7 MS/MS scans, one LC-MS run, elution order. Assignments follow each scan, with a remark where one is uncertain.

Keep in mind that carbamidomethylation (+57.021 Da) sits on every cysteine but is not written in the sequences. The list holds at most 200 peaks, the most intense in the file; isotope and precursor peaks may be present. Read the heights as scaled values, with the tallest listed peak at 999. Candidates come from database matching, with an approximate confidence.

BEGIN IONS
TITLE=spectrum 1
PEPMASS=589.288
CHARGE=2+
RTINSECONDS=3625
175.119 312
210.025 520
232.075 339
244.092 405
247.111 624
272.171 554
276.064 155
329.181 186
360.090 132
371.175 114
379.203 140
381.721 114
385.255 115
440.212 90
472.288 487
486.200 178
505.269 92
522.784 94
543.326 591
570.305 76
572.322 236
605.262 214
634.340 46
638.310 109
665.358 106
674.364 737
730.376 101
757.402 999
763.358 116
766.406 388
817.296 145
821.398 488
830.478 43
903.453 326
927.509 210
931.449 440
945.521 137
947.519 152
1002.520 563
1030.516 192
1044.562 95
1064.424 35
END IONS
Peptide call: GEGIM(+15.99)MASIPR - 75%
Marked peaks: [(757.402, "y7-CH4SO"), (674.364, "y6"), (543.326, "y5"), (272.171, "y2"), (821.398, "y7"), (472.288, "y4"), (244.092, "b3"), (175.119, "y1"), (927.509, "y9-CH4SO"), (486.200, "b5-H2O"), (385.255, "y3"), (440.212, "b5-CH4SO")]

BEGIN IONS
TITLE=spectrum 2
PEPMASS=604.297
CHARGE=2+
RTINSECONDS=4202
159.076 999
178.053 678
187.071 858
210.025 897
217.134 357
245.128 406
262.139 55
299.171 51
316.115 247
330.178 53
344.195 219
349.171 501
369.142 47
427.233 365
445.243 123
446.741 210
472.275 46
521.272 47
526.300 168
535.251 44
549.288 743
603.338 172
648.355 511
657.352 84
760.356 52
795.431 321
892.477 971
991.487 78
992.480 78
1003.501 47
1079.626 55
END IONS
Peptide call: N(+0.98)AEPFVTVSDK - 98%
PTMs: deamidation on N1
Cleavages seen: 8 of 10
Protein: Apolipoprotein B-100 (LOC106571178, A0A1S3M854)
Taxon: Salmo salar
Marked peaks: [(159.076, "a2"), (892.477, "y8"), (187.071, "b2"), (549.288, "y5"), (648.355, "y6"), (349.171, "y3"), (245.128, "internal-PF"), (217.134, "internal-PF-CO"), (795.431, "y7"), (316.115, "b3"), (344.195, "internal-PFV"), (446.741, "y8++"), (445.243, "internal-PFVT"), (262.139, "y2"), (760.356, "b7"), (1003.501, "y9-H2O")]

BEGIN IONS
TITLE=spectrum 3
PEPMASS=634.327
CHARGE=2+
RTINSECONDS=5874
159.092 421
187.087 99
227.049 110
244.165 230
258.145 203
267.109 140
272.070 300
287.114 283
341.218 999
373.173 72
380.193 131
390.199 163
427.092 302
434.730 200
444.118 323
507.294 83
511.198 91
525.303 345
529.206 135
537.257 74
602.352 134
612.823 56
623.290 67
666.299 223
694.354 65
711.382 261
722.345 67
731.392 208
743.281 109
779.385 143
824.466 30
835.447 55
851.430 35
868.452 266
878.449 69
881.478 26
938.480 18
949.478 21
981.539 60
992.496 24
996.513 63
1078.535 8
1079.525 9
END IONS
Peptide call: (+43.01)-GWLHELVNEK - 80%
Marked peaks: [(159.092, "imm W"), (287.114, "b2"), (868.452, "y7"), (666.299, "b5"), (731.392, "y6"), (258.145, "y2-H2O"), (434.730, "y7++"), (390.199, "y3"), (779.385, "b6"), (602.352, "y5"), (380.193, "internal-LHE"), (537.257, "b4"), (373.173, "y3-NH3"), (878.449, "b7"), (981.539, "y8"), (851.430, "y7-NH3"), (992.496, "b8")]

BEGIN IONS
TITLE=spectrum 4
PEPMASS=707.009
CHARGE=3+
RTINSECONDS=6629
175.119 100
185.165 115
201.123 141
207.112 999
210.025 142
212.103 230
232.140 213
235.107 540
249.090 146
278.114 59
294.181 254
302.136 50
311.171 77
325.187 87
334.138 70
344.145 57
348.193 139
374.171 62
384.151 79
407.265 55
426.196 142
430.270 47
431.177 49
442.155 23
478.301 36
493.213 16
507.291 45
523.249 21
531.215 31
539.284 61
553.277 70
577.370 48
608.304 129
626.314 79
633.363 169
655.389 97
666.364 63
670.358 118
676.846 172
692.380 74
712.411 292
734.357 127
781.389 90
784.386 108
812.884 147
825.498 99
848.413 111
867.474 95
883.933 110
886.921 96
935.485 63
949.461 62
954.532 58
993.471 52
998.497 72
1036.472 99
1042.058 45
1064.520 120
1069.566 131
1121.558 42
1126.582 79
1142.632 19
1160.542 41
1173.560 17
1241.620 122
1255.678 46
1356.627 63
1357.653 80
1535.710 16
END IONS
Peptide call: SFLFGPNN(+0.98)DKNDVYNVFK - 80% or SFLFGPN(+0.98)NDKNDVYNVFK - 15%
The fragments leave the site open.
Protein: Alpha-2-macroglobulin (LOC106580937, A0ABM3DLD8)
Taxon: Salmo salar
Marked peaks (best match): [(207.112, "a2"), (235.107, "b2"), (294.181, "y2"), (812.884, "y14++"), (348.193, "b3"), (1241.620, "y10"), (670.358, "y5"), (784.386, "y13++"), (1126.582, "y9"), (384.151, "internal-GPNN(+0.98)"), (998.497, "y8"), (1356.627, "y11"), (507.291, "y4"), (442.155, "internal-PNN(+0.98)D")]

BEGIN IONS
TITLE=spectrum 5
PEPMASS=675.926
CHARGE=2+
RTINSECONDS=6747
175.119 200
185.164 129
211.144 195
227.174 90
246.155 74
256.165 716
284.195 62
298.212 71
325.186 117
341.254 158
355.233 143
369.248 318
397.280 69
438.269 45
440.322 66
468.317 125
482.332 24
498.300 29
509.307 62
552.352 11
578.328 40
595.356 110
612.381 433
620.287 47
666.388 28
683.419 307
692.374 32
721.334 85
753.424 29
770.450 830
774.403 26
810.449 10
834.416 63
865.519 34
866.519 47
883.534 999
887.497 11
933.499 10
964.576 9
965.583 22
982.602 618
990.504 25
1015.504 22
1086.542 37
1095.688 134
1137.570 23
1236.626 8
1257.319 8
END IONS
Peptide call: AALLVLSAPNLLR - 99%
PTMs: none
Cleavages seen: 7 of 12
Marked peaks: [(883.534, "y8"), (770.450, "y7"), (256.165, "b3"), (982.602, "y9"), (612.381, "y5"), (369.248, "b4"), (683.419, "y6"), (175.119, "y1"), (341.254, "a4"), (1095.688, "y10"), (468.317, "b5"), (325.186, "internal-PNL"), (595.356, "y5-NH3"), (227.174, "internal-LL"), (298.212, "internal-ALL"), (397.280, "internal-ALLV"), (440.322, "a5"), (438.269, "internal-PNLL"), (865.519, "y8-H2O"), (498.300, "y4-NH3"), (753.424, "y7-NH3"), (666.388, "y6-NH3"), (965.583, "y9-NH3")]

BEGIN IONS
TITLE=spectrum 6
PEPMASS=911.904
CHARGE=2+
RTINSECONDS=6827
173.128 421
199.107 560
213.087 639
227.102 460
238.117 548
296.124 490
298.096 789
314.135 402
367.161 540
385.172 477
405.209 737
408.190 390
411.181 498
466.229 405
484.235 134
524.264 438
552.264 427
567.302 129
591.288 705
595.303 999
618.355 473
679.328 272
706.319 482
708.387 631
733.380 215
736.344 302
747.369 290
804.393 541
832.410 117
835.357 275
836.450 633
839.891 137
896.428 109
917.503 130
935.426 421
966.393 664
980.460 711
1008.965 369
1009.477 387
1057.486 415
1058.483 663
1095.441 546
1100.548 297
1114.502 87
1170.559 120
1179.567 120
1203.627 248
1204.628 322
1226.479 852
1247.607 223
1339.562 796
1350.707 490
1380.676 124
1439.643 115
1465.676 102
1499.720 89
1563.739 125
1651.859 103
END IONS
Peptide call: GPTEVLMEMEDWSGNK - 99%
PTMs: none
Cleavages seen: 9 of 15
Marked peaks: [(1226.479, "y10"), (1339.562, "y11"), (405.209, "y4"), (591.288, "y5"), (966.393, "y8"), (238.117, "b3-H2O"), (1095.441, "y9"), (367.161, "b4-H2O"), (706.319, "y6"), (385.172, "b4"), (466.229, "b5-H2O"), (835.357, "y7"), (484.235, "b5")]

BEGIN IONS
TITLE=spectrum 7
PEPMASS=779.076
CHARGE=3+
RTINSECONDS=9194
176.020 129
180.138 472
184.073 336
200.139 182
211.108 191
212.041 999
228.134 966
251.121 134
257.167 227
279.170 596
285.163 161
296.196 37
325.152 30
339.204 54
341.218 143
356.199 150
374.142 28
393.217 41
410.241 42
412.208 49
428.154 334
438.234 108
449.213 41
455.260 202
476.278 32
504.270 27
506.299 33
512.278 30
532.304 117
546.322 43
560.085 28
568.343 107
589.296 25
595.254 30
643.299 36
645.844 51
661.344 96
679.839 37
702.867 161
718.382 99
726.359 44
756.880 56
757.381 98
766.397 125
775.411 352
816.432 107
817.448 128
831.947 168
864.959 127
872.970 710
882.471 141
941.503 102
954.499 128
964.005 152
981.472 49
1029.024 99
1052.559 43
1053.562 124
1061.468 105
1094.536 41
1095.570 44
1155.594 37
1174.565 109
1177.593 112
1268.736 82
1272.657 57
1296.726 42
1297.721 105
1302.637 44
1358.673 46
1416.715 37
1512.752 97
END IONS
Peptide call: AEAGPFVLGTTLDSSLLDTPMAK picked at isotope +1 - 25%
Marked peaks: [(872.970, "y17-NH3++"), (775.411, "y7"), (831.947, "y16++"), (766.397, "y15-H2O++"), (1177.593, "y11"), (1272.657, "b13"), (645.844, "y12++"), (589.296, "y11++")]

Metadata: Sample from Salmo salar. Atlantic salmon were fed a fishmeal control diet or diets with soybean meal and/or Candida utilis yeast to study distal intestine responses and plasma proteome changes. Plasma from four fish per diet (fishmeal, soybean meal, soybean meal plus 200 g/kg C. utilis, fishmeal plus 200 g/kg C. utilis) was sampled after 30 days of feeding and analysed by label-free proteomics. Proteins were digested with trypsin. Instrument of acquisition: Q Exactive.